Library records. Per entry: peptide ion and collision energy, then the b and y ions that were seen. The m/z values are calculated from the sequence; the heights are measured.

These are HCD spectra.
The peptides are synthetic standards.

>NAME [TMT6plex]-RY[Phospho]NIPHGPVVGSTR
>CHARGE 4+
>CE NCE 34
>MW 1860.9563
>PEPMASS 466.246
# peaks
175.119 | 9 [y1]
260.148 | 2 [y5^2+]
276.167 | 2 [y2]
358.208 | 15 [y7^2+]
363.199 | 9 [y3]
364.185 | 40 [b6^3+]
372.176 | 7 [b3^2+]
383.192 | 52 [b7^3+]
386.719 | 1 [y8^2+]
415.543 | 23 [b8^3+]
420.220 | 99 [y4]
428.718 | 33 [b4^2+]
448.566 | 20 [b9^3+]
455.249 | 6 [y9^2+]
477.244 | 25 [b5^2+]
481.588 | 2 [b10^3+]
519.289 | 100 [y5]
545.773 | 46 [b6^2+]
574.284 | 80 [b7^2+]
618.357 | 30 [y6]
622.811 | 2 [b8^2+]
672.345 | 8 [b9^2+]
715.410 | 11 [y7]
743.344 | 2 [b3]
772.431 | 6 [y8]
856.428 | 12 [b4]

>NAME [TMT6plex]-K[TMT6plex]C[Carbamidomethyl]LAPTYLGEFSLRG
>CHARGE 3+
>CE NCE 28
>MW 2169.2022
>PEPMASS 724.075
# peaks
232.140 | 1 [y2]
294.218 | 5 [b1^2+]
345.224 | 2 [y3]
374.233 | 7 [b2^2+]
430.775 | 31 [b3^2+]
432.257 | 3 [y4]
466.294 | 100 [b4^2+]
514.820 | 6 [b5^2+]
565.344 | 17 [b6^2+]
579.325 | 15 [y5]
587.428 | 2 [b1]
620.322 | 13 [y11^2+]
646.875 | 28 [b7^2+]
655.841 | 2 [y12^2+]
703.418 | 32 [b8^2+]
708.367 | 5 [y6]
731.928 | 9 [b9^2+]
765.389 | 26 [y7]
796.450 | 19 [b10^2+]
860.543 | 3 [b3]
869.984 | 3 [b11^2+]
878.473 | 10 [y8]
913.500 | 3 [b12^2+]
931.580 | 11 [b4]
1041.536 | 6 [y9]
1142.584 | 4 [y10]
1239.637 | 27 [y11]
1310.674 | 6 [y12]

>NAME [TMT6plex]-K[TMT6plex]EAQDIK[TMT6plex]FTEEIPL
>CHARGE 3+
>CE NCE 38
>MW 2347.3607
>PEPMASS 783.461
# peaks
229.155 | 100 [y2]
294.218 | 2 [b1^2+]
358.739 | 7 [b2^2+]
394.258 | 4 [b3^2+]
458.287 | 5 [b4^2+]
515.800 | 23 [b5^2+]
572.342 | 4 [b6^2+]
587.428 | 6 [b1]
716.471 | 4 [b2]
750.971 | 13 [b7^2+]
787.508 | 2 [b3]
824.505 | 6 [b8^2+]
875.029 | 6 [b9^2+]
915.566 | 3 [b4]
939.551 | 26 [b10^2+]
1004.072 | 42 [b11^2+]
1030.593 | 14 [b5]
1060.614 | 4 [b12^2+]
1143.677 | 3 [b6]

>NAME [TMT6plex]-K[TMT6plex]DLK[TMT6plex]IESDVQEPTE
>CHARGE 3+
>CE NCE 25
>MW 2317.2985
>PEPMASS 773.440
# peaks
148.060 | 5 [y1]
249.108 | 14 [y2]
346.161 | 89 [y3]
351.731 | 7 [b2^2+]
408.273 | 1 [b3^2+]
475.203 | 10 [y4]
586.902 | 2 [b4^2+]
603.262 | 2 [y5]
702.330 | 2 [y6]
702.455 | 1 [b2]
707.965 | 4 [b6^2+]
808.995 | 20 [b8^2+]
858.529 | 13 [b9^2+]
922.558 | 28 [b10^2+]
987.080 | 100 [b11^2+]
1086.130 | 2 [b13^2+]

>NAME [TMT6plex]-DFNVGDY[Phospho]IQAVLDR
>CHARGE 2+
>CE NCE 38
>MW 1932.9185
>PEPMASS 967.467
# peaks
175.119 | 100 [y1]
290.146 | 15 [y2]
345.197 | 77 [b1]
403.230 | 23 [y3]
492.266 | 28 [b2]
502.298 | 14 [y4]
573.336 | 16 [y5]
606.308 | 76 [b3]
701.394 | 12 [y6]
705.377 | 36 [b4]
762.398 | 14 [b5]
814.478 | 6 [y7]
877.425 | 50 [b6]
1057.508 | 28 [y8]
1120.455 | 21 [b7]
1172.535 | 6 [y9]
1229.556 | 26 [y10]
1233.539 | 13 [b8]
1328.625 | 10 [y11]
1361.598 | 9 [b9]
1432.635 | 5 [b10]
1442.667 | 5 [y12]
1589.736 | 11 [y13]
1759.814 | 6 [b13]

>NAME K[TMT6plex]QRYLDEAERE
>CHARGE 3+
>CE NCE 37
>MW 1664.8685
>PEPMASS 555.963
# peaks
148.060 | 25 [y1]
304.162 | 18 [y2]
321.716 | 24 [b3^2+]
486.324 | 23 [b2]
504.241 | 39 [y4]
517.303 | 100 [b6^2+]
581.825 | 22 [b7^2+]
617.343 | 24 [b8^2+]
633.284 | 68 [y5]
681.864 | 46 [b9^2+]
748.311 | 36 [y6]
861.395 | 20 [y7]
1024.458 | 15 [y8]

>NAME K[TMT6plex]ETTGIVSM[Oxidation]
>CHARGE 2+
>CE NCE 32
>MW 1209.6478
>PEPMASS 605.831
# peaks
166.053 | 67 [y1]
253.085 | 100 [y2]
352.154 | 14 [y3]
373.716 | 4 [b5^2+]
430.258 | 8 [b6^2+]
479.792 | 3 [b7^2+]
487.308 | 10 [b2]
523.308 | 8 [b8^2+]
588.355 | 7 [b3]
689.403 | 10 [b4]
746.425 | 65 [b5]
859.509 | 97 [b6]
958.577 | 76 [b7]
1045.609 | 15 [b8]

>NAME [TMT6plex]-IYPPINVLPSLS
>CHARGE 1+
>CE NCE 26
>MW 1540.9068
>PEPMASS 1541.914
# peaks
343.254 | 2 [b1]
506.318 | 16 [b2]
603.370 | 4 [b3]
813.507 | 13 [b5]
927.550 | 14 [b6]
1026.619 | 39 [b7]
1036.604 | 56 [y10]
1139.703 | 100 [b8]
1199.667 | 14 [y11]
1236.755 | 1 [b9]
1323.787 | 4 [b10]
1436.871 | 18 [b11]

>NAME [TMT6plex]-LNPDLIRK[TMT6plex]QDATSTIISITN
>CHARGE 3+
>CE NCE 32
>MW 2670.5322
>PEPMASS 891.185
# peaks
133.061 | 25 [y1]
234.108 | 100 [y2]
343.254 | 11 [b1]
347.193 | 6 [y3]
434.225 | 6 [y4]
457.297 | 9 [b2]
526.327 | 2 [b7^2+]
547.309 | 4 [y5]
669.377 | 30 [b4]
768.985 | 4 [b9^2+]
826.498 | 51 [b10^2+]
862.017 | 2 [b11^2+]
912.541 | 4 [b12^2+]
956.057 | 2 [b13^2+]
1002.089 | 8 [y16^2+]
1006.581 | 21 [b14^2+]
1063.123 | 30 [b15^2+]
1119.665 | 23 [b16^2+]
1163.181 | 26 [b17^2+]
1219.723 | 4 [b18^2+]

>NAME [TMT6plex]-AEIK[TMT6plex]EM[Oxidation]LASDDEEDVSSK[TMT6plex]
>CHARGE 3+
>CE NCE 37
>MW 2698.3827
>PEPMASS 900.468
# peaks
301.207 | 24 [b1]
376.276 | 45 [y1]
430.250 | 49 [b2]
450.800 | 21 [b4^2+]
463.308 | 49 [y2]
515.321 | 73 [b5^2+]
543.334 | 22 [b3]
550.340 | 100 [y3]
588.839 | 27 [b6^2+]
645.381 | 17 [b7^2+]
649.408 | 98 [y4]
680.899 | 14 [b8^2+]
724.415 | 6 [b9^2+]
764.435 | 35 [y5]
781.929 | 13 [b10^2+]
839.442 | 13 [b11^2+]
893.478 | 24 [y6]
903.963 | 4 [b12^2+]
968.485 | 3 [b13^2+]
1022.520 | 25 [y7]
1025.998 | 11 [b14^2+]
1029.635 | 8 [b5]
1075.532 | 3 [b15^2+]
1079.035 | 2 [y15^2+]
1137.547 | 18 [y8]
1252.574 | 8 [y9]
1339.606 | 14 [y10]
1410.643 | 9 [y11]
1523.727 | 3 [y12]

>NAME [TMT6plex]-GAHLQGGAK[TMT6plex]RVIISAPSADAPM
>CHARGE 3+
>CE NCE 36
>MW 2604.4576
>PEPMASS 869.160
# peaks
150.058 | 2 [y1]
247.111 | 100 [y2]
248.147 | 2 [b3^2+]
287.192 | 2 [b1]
318.148 | 5 [y3]
358.229 | 4 [b2]
368.719 | 1 [b5^2+]
495.288 | 11 [b3]
608.372 | 7 [b4]
688.297 | 2 [y7]
717.938 | 4 [b10^2+]
736.430 | 6 [b5]
767.473 | 5 [b11^2+]
824.015 | 9 [b12^2+]
880.557 | 8 [b13^2+]
924.073 | 11 [b14^2+]
959.591 | 14 [b15^2+]
1051.634 | 4 [b17^2+]
1087.152 | 4 [b18^2+]
1144.666 | 51 [b19^2+]
1180.184 | 6 [b20^2+]

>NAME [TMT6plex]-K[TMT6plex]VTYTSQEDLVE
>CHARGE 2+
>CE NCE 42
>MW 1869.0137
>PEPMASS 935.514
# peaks
148.060 | 24 [y1]
247.129 | 17 [y2]
569.847 | 46 [b6^2+]
587.428 | 94 [b1]
633.877 | 47 [b7^2+]
686.497 | 31 [b2]
698.398 | 25 [b8^2+]
755.911 | 100 [b9^2+]
787.544 | 35 [b3]
950.608 | 25 [b4]
1051.655 | 16 [b5]
1138.687 | 10 [b6]
1266.746 | 5 [b7]
1510.815 | 6 [b9]